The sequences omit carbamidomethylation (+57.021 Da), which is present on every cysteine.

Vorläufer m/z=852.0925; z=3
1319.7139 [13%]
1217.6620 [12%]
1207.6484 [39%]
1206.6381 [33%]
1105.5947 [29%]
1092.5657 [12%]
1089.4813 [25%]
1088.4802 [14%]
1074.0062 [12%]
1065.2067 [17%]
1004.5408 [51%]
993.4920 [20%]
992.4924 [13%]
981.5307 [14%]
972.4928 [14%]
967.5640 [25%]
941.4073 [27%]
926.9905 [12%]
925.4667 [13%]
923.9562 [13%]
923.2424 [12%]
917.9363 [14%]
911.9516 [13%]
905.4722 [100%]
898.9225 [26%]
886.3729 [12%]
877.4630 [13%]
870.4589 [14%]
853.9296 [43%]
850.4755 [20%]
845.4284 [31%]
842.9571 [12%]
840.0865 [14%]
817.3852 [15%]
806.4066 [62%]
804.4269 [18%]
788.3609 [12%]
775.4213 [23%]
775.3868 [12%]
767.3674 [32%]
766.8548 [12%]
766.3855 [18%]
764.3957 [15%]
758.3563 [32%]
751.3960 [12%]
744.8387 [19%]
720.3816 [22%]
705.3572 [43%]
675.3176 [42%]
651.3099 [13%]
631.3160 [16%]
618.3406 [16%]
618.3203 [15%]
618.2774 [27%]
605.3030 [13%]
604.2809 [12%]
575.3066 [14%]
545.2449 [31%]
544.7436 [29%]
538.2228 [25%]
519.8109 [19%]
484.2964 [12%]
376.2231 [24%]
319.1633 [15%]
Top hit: NAGPNTNGSQFFITTVVTSWLDGK
Estimated confidence: good
Precursor error: +2.2 ppm
Cleavages seen: 11 of 23
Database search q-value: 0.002
Precursor neutral mass: 2553.256 Da
Termini: one end was not made by the enzyme
Residues the ladder does not order: N1-Q10, W20-L21, D22-K24
Labelled peaks:
319.1633	y3
618.3203	y5
705.3572	y6
806.4066	y7
905.4722	y8
1004.5408	y9
1105.5947	y10
1206.6381	y11
1319.7139	y12
941.4073	b10
1088.4802	b11
538.2228	b6-NH3
1207.6484	y11 iso1

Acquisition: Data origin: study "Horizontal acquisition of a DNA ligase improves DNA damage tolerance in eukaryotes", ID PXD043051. Sample species: Adineta vaga. Conditions of this sample: material: whole animal soluble protein extract. The peptides result from digestion with trypsin. Mass spectrometer used: timsTOF Pro.